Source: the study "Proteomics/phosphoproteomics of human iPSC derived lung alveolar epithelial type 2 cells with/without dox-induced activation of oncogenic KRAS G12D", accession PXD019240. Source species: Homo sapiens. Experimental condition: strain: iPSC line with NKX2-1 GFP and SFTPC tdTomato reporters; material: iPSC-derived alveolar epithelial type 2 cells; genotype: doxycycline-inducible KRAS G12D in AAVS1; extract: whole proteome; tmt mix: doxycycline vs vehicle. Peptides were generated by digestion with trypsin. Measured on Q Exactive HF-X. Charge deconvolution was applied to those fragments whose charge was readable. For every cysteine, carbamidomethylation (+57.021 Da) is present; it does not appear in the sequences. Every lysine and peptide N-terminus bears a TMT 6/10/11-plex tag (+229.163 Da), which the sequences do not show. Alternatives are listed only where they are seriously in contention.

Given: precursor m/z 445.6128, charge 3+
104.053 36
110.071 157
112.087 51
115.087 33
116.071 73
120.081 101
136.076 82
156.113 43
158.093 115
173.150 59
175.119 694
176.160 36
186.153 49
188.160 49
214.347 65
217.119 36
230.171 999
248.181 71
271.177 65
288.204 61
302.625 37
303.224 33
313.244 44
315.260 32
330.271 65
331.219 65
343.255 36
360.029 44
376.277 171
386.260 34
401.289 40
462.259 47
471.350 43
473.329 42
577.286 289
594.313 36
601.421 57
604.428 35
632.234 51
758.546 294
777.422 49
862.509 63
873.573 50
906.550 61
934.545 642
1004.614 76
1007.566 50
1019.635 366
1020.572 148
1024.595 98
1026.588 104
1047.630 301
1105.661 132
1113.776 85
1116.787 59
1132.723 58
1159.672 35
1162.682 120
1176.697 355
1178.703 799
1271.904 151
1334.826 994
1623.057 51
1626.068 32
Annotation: 230.17 is cleaved tag, 1334.83 is precursor, 175.12 is y1, 934.55 is b4, 1019.64 is a5, 1047.63 is b5, 758.55 is y4, 577.29 is b3, 158.09 is y1-NH3, 1004.61 is y6, 271.18 is y2-NH3, 331.22 is b1, 288.20 is y2, 906.55 is a4, 112.09 is immonium R-NH3, 873.57 is y5, 462.26 is b2, 401.29 is y3, 104.05 is immonium M, 303.22 is a1
Leading candidate: TMDKIIR
Est. probability: 99%
Formula: C53[13C]8H109N13[15N]2O15S
Precursor error: +0.6 ppm
Share of listed intensity explained: 57%
Bonds covered: 6 of 6
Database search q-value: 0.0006
Species: Homo sapiens
Order not shown by the fragments: none